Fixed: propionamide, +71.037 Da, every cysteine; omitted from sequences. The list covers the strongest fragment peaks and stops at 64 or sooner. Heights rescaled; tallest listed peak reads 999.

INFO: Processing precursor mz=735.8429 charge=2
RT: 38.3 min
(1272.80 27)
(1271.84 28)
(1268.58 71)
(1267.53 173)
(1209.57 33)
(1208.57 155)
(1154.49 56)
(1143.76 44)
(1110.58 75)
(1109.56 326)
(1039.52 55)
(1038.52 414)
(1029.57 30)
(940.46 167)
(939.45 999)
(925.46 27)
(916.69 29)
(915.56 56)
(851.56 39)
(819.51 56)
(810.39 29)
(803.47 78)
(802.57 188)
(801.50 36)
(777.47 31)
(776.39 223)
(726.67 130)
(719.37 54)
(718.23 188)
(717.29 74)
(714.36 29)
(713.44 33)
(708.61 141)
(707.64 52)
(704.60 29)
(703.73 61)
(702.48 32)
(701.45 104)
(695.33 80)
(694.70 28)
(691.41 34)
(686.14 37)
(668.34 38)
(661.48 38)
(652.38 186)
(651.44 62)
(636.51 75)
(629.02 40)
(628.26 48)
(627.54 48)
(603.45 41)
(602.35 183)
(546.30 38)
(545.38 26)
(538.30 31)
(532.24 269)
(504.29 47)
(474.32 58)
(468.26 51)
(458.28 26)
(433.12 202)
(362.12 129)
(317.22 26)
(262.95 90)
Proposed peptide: DM(ox)VAVYDDTGAIGK
Estimated confidence: confident
Mods: oxidation on M2
Chemical formula: C62H99N15O24S
Calculated mass: 1469.6708 Da
Precursor error: +0.3 ppm
Bonds covered: 9 of 13
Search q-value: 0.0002
Observed mass: 1469.671 Da
Ions assigned: [(939.45, "y9"), (1038.52, "y10"), (1109.56, "y11"), (532.24, "b5"), (776.39, "y8"), (433.12, "b4"), (1267.53, "b12"), (940.46, "y9+i"), (1208.57, "y12"), (726.67, "precursor-H2O²⁺"), (362.12, "b3"), (262.95, "b2"), (695.33, "b6"), (1110.58, "y11+i"), (1268.58, "b12+i"), (1154.49, "b11"), (1039.52, "y10+i"), (504.29, "a5"), (661.48, "y7"), (546.30, "y6"), (1209.57, "y12+i"), (777.47, "y8+i"), (810.39, "b7"), (925.46, "b8"), (317.22, "y3")]

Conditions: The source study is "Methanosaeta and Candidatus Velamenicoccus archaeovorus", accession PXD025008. The sample: run type: fraction series; organism: Methanosaeta and Candidatus Velamenicoccus archaeovorus (enrichment culture); material: cells; medium: methanogenic medium with limonene as carbon source; extract: 10 000 S pellet (10kS cells); fraction: gel slice 02. The protease here was trypsin. Instrument: LTQ Orbitrap Velos, CID. Fragment tolerance: 0.5 m/z.